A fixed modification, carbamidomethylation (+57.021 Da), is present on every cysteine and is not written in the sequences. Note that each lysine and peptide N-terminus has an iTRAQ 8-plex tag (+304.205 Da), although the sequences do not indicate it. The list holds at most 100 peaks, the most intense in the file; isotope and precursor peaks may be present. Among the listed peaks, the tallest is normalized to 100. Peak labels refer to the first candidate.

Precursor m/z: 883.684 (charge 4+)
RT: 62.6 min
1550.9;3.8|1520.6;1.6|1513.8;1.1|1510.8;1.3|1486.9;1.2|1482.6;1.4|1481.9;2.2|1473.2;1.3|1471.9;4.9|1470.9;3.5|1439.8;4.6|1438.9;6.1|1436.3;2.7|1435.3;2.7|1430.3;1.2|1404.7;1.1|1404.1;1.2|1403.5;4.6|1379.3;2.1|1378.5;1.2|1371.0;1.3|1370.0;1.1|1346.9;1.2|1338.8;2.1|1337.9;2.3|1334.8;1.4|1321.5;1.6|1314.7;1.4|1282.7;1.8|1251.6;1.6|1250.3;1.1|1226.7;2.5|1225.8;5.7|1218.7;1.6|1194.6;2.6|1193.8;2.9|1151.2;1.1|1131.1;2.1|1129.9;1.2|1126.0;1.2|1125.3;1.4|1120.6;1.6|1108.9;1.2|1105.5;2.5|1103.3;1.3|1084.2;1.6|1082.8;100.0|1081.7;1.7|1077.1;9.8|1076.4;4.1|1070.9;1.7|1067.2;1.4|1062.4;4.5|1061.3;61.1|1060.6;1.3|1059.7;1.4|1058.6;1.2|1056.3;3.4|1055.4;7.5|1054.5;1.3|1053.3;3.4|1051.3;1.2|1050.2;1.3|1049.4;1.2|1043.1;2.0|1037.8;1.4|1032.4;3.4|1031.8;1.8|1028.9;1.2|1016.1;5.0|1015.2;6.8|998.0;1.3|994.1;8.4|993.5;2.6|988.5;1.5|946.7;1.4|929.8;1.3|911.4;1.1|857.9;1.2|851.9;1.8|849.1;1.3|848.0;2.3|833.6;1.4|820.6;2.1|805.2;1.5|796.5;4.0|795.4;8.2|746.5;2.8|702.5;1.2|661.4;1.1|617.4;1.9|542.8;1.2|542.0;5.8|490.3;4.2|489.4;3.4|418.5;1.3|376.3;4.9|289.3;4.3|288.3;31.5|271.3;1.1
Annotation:
y2 288.3
b1 376.3
b2 489.4
y4 490.3
y9(2+) 542.0
b4 746.5
b12-H2O(2+) or y15-H2O(2+) 795.4
y9 1082.8
b20(2+) 1225.8
b11 1550.9
Sequences that fit:
1) AIQESLLTNM[Oxidation]EGRCPGGLSDSSRFDSDLR, 99%
Mods: oxidation on M10; Chemical formula: C138[13C]7H239N44[15N]O53S2; Calculated monoisotopic mass: 3530.7036 Da; Matched intensity: 39%; Backbone bonds with an ion: 7 of 28; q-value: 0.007; Source protein: Ankyrin repeat domain 13a (Ankrd13a, A0A8I5ZL63); Residues: 746-774; Neutral mass: 3530.707 Da; Order not fixed by the main ion series: Q3-E4, S5-E11, G12-D20, S21-D25, S26-D27, L28-R29

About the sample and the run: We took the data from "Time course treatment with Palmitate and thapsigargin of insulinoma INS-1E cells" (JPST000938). The biological source of the sample is Rattus rattus. Sample details: material: INS-1E insulinoma cells; strain: INS-1E. Protease: trypsin. Tandem mass spectra were obtained on LTQ Orbitrap Velos by means of CID fragmentation. Low-resolution MS/MS; allow 0.5 m/z on fragment masses.